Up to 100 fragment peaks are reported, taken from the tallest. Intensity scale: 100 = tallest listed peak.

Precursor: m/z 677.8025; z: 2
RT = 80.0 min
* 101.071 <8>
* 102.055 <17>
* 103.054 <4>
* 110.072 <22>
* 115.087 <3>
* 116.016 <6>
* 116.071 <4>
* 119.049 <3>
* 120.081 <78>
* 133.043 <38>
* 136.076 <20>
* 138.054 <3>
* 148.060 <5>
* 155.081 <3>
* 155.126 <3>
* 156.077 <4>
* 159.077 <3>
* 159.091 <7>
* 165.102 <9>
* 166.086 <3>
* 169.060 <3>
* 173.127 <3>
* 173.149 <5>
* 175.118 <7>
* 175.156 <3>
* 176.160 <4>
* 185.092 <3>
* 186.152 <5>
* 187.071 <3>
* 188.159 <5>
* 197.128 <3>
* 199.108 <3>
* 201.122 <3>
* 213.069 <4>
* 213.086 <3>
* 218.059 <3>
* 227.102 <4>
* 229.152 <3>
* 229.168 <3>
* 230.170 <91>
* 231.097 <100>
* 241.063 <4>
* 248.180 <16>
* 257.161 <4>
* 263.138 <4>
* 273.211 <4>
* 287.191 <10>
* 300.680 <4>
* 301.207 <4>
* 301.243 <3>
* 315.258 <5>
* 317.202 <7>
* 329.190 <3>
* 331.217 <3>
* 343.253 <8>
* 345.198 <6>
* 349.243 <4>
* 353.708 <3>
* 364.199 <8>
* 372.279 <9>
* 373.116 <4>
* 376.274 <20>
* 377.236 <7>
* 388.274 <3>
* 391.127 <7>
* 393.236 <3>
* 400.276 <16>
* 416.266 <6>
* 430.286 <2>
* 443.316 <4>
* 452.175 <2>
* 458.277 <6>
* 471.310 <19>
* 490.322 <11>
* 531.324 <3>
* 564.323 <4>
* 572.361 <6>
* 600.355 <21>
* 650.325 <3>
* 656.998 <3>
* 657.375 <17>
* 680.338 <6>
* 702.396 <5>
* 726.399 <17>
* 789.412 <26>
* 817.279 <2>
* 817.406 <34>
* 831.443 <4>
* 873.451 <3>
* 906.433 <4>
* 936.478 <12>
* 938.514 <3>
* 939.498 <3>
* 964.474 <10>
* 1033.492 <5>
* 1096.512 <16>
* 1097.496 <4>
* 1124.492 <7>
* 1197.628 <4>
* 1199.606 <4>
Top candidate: [+229.1629]-GLAEGC[+57.0215]FC[+57.0215]PD [very high]
Mods: a TMT 6/10/11-plex tag on the N-terminus, carbamidomethylation on C6 and carbamidomethylation on C8; Formula: C54[13C]4H88N13[15N]O19S2; Error: +0.6 ppm; Matched intensity: 55%; Bond coverage: 8 of 9; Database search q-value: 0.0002; Cleavage: one end was not made by the enzyme; Order not shown by the fragments: P9-D10
Peak annotations: immonium E = 102.055, immonium F = 120.081, immonium C(cam) = 133.043, y2-H2O = 213.086, whole tag = 230.170, y2 = 231.097, b1 = 287.191, a2 = 372.279, y3-H2O = 373.116, y3 = 391.127, b2 = 400.276, a3 = 443.316, b3 = 471.310, a4 = 572.361, b4 = 600.355, b5 = 657.375, a6 = 789.412, b6 = 817.406, a7 = 936.478, b7 = 964.474

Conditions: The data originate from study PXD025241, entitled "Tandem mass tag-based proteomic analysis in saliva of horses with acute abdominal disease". The specimen is from Equus caballus. The sample: material: saliva; mixed conditions: acute abdominal disease and healthy horses with pooled internal standard. Peptides were generated by digestion with trypsin. Run on Q Exactive Plus.